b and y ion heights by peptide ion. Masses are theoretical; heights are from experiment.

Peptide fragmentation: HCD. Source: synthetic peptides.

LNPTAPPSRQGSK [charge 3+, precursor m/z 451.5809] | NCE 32
(428.735 999) = y8++
(856.464 529) = y8
(563.304 410) = y11++
(759.411 320) = y7
(228.134 240) = b2
(464.254 240) = y9++
(927.501 170) = y9
(514.778 130) = y10++
(380.209 110) = y7++
(1028.548 100) = y10
(147.113 50) = y1
(662.358 40) = y6
(234.145 20) = y2

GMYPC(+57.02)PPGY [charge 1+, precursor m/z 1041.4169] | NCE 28
(433.208 999) = y4
(690.292 180) = y6
(853.355 70) = y7
(336.155 50) = y3
(593.239 30) = y5
(706.269 30) = b6
(352.133 20) = b3
(449.185 20) = b4
(609.216 20) = b5
(860.343 20) = b8

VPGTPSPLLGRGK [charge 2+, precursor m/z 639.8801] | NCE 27
(590.346 999) = y12++
(924.562 796) = y9
(355.198 372) = b4
(462.785 169) = y9++
(1082.632 169) = y11
(740.478 102) = y7
(197.128 68) = b2
(541.819 68) = y11++
(147.113 34) = y1
(417.257 34) = y4
(513.309 34) = y10++
(539.282 34) = b6
(827.510 34) = y8
(254.150 17) = b3
(530.341 17) = y5
(1025.610 17) = y10
(1179.684 17) = y12

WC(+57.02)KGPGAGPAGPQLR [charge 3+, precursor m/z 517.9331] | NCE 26
(369.716 999) = y7++
(570.336 859) = y5
(683.356 659) = y14++
(641.373 519) = y6
(513.314 500) = y4
(738.426 370) = y7
(603.341 350) = y13++
(398.227 330) = y8++
(814.366 260) = b8
(539.294 180) = y12++
(795.447 180) = y8
(257.161 120) = y4++
(407.687 110) = b8++
(491.732 110) = b10++
(757.345 110) = b7
(285.672 100) = y5++
(347.117 90) = b2
(456.213 90) = b9++
(520.243 70) = b11++
(175.119 60) = y1
(1077.580 60) = y12
(379.176 40) = b7++
(510.783 40) = y11++
(416.262 20) = y3
(686.308 20) = b6
(923.506 20) = y10
(1020.559 20) = y11
(288.203 10) = y2
(475.212 10) = b3
(1039.478 10) = b11

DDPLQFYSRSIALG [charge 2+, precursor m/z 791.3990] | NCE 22
(697.341 999) = b12++
(676.372 470) = y12++
(260.160 340) = y3
(1013.541 340) = y9
(1393.675 310) = b12
(1322.638 290) = b11
(569.257 270) = b5
(189.123 260) = y2
(753.883 230) = b13++
(605.280 190) = b10++
(716.325 190) = b6
(866.473 190) = y8
(441.198 160) = b4
(328.114 150) = b3
(1141.600 150) = y10
(561.764 130) = b9++
(703.410 130) = y7
(1209.553 110) = b10
(879.388 100) = b7
(661.822 90) = b11++